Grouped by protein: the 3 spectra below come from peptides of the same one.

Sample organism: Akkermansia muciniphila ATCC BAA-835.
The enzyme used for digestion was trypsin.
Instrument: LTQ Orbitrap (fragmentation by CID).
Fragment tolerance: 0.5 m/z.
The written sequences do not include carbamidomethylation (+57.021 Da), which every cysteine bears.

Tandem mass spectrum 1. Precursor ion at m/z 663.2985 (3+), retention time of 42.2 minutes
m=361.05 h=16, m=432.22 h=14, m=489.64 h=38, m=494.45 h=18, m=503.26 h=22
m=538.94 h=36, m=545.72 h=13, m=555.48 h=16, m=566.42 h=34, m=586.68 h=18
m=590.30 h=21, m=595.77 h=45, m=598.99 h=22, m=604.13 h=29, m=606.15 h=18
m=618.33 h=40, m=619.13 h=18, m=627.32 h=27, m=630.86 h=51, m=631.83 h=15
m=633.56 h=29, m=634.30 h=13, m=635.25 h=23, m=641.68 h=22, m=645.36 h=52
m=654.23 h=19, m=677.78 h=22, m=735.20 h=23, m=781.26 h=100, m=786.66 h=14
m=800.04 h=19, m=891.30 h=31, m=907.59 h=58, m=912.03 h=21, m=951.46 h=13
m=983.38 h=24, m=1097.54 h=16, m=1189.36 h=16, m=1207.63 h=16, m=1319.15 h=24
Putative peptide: EKDFNAWNAMYEQWR, near certain
Peaks accounted for: 361.05 y2 | 618.33 y4 | 781.26 y5 | 983.38 y7 | 1097.54 y8 | 677.78 y10++ | 735.20 y11++ | 634.30 b5 | 891.30 b7 | 503.26 b8++ | 538.94 b9++ | 1207.63 b10 | 604.13 b10++ | 907.59 b14++ | 1189.36 b10-H2O | 606.15 a5

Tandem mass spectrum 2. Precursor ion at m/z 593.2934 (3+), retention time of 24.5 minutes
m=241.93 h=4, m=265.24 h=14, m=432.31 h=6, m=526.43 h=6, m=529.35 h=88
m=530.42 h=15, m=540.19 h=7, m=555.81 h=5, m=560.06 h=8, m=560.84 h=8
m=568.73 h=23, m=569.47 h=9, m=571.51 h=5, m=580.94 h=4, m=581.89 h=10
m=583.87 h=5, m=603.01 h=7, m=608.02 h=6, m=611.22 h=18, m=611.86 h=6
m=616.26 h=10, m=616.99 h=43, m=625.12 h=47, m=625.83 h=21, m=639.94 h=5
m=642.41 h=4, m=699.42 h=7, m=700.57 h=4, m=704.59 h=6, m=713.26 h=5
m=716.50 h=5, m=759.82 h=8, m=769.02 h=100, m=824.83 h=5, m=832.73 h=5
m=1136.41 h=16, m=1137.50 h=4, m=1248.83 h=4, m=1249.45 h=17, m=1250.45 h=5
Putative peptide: LQEEAHANWGIPAGER, near certain
Peaks accounted for: 432.31 y4 | 529.35 y5 | 265.24 y5++ | 642.41 y6 | 699.42 y7 | 639.94 y12++ | 704.59 y13++ | 769.02 y14++ | 555.81 y15+++ | 571.51 b5 | 540.19 b9++ | 1136.41 b10 | 568.73 b10++ | 1249.45 b11 | 625.12 b11++ | 759.82 y14-H2O++ | 560.06 b10-H2O++ | 616.26 b11-H2O++ | 530.42 y5 isotope | 700.57 y7 isotope | 1137.50 b10 isotope | 1250.45 b11 isotope

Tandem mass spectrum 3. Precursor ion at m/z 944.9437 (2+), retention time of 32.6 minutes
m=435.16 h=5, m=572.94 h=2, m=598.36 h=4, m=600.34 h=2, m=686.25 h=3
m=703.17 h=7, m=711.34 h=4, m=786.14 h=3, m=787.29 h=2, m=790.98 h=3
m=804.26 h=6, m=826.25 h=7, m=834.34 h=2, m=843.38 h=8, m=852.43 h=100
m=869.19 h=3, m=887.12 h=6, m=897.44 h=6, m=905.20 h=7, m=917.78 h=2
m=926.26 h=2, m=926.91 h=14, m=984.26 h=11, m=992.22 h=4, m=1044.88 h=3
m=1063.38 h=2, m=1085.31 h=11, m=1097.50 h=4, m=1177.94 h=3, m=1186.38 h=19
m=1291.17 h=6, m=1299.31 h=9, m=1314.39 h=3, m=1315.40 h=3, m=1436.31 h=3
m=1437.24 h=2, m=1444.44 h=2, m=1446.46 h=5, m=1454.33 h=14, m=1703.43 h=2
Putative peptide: ANPCFLTTSADLYSSNK, near certain
Peaks accounted for: 435.16 y4 | 711.34 y6 | 826.25 y7 | 897.44 y8 | 984.26 y9 | 1085.31 y10 | 1186.38 y11 | 1299.31 y12 | 1446.46 y13 | 852.43 y15++ | 703.17 b6 | 804.26 b7 | 905.20 b8 | 992.22 b9 | 1063.38 b10 | 1454.33 b13 | 843.38 y15-H2O++ | 572.94 b5-NH3 | 686.25 b6-NH3 | 786.14 b7-H2O | 887.12 b8-H2O | 1436.31 b13-H2O | 1437.24 b13-H2O isotope

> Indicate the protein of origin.
Transketolase (Amuc_0530, B2UNZ8).

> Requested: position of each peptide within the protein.
LQEEAHANWGIPAGER (280-295), EKDFNAWNAMYEQWR (314-328), ANPCFLTTSADLYSSNK (383-399).

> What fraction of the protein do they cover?
The sequence coverage is 48 of 677 residues, equal to 7%.